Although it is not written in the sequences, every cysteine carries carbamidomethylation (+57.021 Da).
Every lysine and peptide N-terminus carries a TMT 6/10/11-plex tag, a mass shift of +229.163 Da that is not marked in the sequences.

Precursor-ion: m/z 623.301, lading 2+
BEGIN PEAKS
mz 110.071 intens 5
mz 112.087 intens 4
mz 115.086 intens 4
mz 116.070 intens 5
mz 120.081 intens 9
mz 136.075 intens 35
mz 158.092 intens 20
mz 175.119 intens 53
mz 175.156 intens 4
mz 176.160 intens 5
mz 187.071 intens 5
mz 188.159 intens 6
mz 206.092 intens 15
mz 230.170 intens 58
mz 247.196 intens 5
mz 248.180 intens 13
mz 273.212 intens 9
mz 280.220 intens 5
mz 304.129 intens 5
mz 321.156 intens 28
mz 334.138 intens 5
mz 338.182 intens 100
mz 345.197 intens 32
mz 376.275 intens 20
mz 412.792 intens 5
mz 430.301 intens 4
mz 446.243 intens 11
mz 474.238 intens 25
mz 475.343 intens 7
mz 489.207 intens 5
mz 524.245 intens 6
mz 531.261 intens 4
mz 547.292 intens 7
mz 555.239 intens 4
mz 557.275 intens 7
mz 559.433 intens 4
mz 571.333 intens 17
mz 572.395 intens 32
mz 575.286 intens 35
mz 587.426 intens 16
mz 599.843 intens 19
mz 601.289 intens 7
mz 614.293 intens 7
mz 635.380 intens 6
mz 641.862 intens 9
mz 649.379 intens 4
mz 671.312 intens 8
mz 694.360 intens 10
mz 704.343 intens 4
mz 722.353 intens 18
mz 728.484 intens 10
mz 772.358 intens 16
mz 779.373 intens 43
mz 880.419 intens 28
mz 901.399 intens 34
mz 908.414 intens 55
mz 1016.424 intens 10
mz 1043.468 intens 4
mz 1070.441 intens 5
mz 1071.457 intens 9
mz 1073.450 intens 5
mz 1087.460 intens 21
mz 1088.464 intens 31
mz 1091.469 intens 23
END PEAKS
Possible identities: {"DETFGEYR": "99%"}
Formula: C52[13C]4H81N12[15N]O19
Matched intensity: 65%
Neutral mass: 1244.587 Da
Matched peaks: y1 +R (175.119); y2 +Y (338.182); y4 +GE (524.245); y5 +F (671.312); y6 +T (772.358); y7 +E (901.399); b1 +D (345.197); b2 +E (474.238); b3 +T (575.286); b4 +F (722.353); b5 +G (779.373); b6 +E (908.414); y1-NH3 (158.092); y2-NH3 (321.156); b3-H2O (557.275); b4-H2O (704.343); a2 (446.243); a3 (547.292); a4 (694.360); a6 (880.419); prec-H2O++ (614.293); int. GE (187.071); int. FGE (334.138); R-NH3 immonium (112.087); F immonium (120.081); Y immonium (136.075); intact tag (230.170)

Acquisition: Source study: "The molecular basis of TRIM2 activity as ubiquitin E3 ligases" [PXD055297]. Organisms in this study: Homo sapiens and Mus musculus. The sample: method: TMT isobaric labelling, high pH reversed-phase fractionation, nanoLC-MS/MS DDA; fraction: fraction 3. Cleavage enzyme: trypsin. The fragments were produced by HCD.